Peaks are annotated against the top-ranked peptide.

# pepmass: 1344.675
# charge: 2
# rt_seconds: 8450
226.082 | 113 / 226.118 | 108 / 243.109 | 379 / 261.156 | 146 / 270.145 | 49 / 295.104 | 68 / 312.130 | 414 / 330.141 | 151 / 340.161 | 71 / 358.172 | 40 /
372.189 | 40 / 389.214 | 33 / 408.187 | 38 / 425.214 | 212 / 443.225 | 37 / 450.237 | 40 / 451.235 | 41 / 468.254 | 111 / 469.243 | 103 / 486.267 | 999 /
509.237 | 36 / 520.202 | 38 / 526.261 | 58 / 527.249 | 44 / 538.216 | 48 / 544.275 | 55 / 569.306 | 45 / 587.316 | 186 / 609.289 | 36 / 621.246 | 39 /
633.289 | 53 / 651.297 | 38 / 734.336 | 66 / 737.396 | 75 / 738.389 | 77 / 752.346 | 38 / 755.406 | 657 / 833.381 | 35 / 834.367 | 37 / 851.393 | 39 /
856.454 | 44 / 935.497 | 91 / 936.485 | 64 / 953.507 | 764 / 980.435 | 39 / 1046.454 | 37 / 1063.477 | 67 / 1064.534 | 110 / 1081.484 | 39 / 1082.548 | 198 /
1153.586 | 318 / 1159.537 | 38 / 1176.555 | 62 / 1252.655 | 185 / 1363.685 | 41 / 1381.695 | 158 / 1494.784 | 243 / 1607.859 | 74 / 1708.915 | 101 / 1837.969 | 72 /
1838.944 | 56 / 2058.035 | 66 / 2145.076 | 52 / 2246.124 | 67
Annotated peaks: 226.08 = b2-NH3; 226.12 = int PQ; 243.11 = b2; 261.16 = y2; 270.15 = int TPA; 312.13 = b3-H2O; 330.14 = b3; 340.16 = int PQN; 372.19 = y3-NH3; 389.21 = y3; 425.21 = b4-H2O; 443.23 = b4; 468.25 = y4-H2O; 469.24 = y4-NH3; 486.27 = y4; 526.26 = b5-H2O; 527.25 = b5-NH3; 544.28 = b5; 569.31 = y5-H2O; 587.32 = y5; 737.40 = y7-H2O; 755.41 = y7; 833.38 = b8-H2O; 834.37 = b8-NH3; 851.39 = b8; 856.45 = y8; 935.50 = y9-H2O; 936.49 = y9-NH3; 953.51 = y9; 980.44 = b9; 1063.48 = b10-H2O; 1064.53 = y10-H2O; 1081.48 = b10; 1082.55 = y10; 1153.59 = y11; 1176.56 = b11-H2O; 1252.66 = y12; 1363.69 = y13-H2O; 1381.70 = y13; 1494.78 = y14; 1607.86 = y15; 1708.92 = y16; 1837.97 = y17; 2058.04 = y19; 2145.08 = y20; 2246.12 = y21
Putative peptide: NQSITSGYETILEVAEPTPATPQNK
Confidence: 99%
PTMs: none
Monoisotopic mass: 2687.3290 Da
Backbone bonds with an ion: 20 of 24
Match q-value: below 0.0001
Organism: Caenorhabditis elegans
Precursor neutral mass: 2687.335 Da
Order not fixed by the main ion series: N1-Q2, G7-Y8, P19-A20, N24-K25

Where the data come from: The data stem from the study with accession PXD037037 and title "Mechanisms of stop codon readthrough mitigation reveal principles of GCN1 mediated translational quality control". Organisms in this study: Caenorhabditis elegans and Homo sapiens. Digest: trypsin. Recorded with HCD fragmentation (instrument: Q Exactive HF).